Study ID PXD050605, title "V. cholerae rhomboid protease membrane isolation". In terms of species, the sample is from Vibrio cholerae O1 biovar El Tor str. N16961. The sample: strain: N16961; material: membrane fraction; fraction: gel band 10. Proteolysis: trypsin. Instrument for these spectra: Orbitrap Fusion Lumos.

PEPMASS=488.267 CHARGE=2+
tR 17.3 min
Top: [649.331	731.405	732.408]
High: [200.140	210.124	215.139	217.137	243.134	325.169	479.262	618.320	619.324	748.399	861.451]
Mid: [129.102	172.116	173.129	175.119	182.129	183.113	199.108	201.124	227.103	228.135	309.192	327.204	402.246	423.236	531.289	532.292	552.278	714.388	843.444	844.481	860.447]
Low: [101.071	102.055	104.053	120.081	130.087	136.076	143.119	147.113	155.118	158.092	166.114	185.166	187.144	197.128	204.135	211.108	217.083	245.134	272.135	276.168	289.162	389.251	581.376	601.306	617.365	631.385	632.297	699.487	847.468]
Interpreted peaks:
y1+ +R	175.119
y2+ +T	276.168
y3+ +F	423.236
y4+ +E	552.278
y5+ +P	649.331
y5++	325.169
y6+ +V	748.399
y7+ +V	847.468
b2+ +QV	228.135
b3+ +V	327.204
y1-NH3+	158.092
b2-H2O+	210.124
b2-NH3+	211.108
b3-H2O+	309.192
a1+	101.071
a2+	200.140
prec-H2O++	479.262
immonium E	102.055
immonium F	120.081
Rank 1: QVVPEFTR, confident, 99%
Mods: none
Elemental formula: C44H70N12O13
Calculated monoisotopic mass: 974.5185 Da
Intensity explained: 37%
Bond coverage: 7 of 7
Protein: Ribonucleoside-diphosphate reductase (VC_1256, Q9KSK0)
Taxon: Vibrio cholerae
Residues the ladder does not order: none
Another precursor seems to contribute: IEISELNR (2+), giving b2+ 243.134, y2+ 289.162, y3+ 402.246, y4+ 531.289, y5+ 618.320, y6+ 731.405, y7+ 860.447